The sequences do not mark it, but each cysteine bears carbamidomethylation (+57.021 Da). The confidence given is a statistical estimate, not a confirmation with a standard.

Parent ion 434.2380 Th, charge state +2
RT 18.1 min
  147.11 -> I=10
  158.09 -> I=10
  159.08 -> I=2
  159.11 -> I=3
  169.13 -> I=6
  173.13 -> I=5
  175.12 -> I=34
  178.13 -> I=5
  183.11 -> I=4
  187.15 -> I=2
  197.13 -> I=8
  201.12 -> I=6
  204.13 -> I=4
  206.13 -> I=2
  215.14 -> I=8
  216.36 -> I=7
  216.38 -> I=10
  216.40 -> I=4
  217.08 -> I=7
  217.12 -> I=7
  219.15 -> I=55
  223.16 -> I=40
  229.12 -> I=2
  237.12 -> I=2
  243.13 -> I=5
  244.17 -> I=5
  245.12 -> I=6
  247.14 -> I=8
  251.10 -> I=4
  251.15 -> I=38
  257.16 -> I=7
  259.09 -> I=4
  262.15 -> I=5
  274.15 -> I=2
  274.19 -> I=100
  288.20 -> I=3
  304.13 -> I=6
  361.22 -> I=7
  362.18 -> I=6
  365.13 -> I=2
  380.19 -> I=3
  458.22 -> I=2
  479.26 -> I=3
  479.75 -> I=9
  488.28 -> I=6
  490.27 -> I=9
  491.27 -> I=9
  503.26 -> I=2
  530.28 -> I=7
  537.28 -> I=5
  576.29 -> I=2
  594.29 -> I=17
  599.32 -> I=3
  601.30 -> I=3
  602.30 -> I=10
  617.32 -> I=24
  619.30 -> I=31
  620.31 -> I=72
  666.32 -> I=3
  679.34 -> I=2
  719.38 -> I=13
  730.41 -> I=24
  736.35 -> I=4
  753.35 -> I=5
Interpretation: HLEVDVR (high)
Formula: C37H62N12O12 | Precursor mass error: +0.5 ppm | Backbone bonds with an ion: 6 of 6 | Protein: Inter-alpha-trypsin inhibitor heavy chain 2 (ITIH2, A0AAA9RW75) | Protein positions: 281-287 | Protein's organism: Bos taurus | Measured neutral mass: 866.461 Da | Stretches of unproven order: none
Fragment assignments: 175.12 [y1], 274.19 [y2], 488.28 [y4], 617.32 [y5], 730.41 [y6], 251.15 [b2], 380.19 [b3], 479.26 [b4], 594.29 [b5], 158.09 [y1-NH3], 257.16 [y2-NH3], 599.32 [y5-H2O], 362.18 [b3-H2O], 223.16 [a2], 201.12 [internal EV-CO], 215.14 [internal LE-CO], 229.12 [internal EV], 243.13 [internal LE]

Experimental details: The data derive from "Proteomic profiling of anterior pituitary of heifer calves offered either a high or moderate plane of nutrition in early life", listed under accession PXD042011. Sample organism: Bos taurus. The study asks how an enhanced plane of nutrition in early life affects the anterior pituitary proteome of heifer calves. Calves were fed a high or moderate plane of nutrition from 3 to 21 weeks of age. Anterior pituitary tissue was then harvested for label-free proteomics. Experimental condition: material: anterior pituitary; treatment: high plane of nutrition; time: 21 weeks of age. Digestion: trypsin. Fragmentation was carried out by HCD, with Q Exactive HF as the instrument.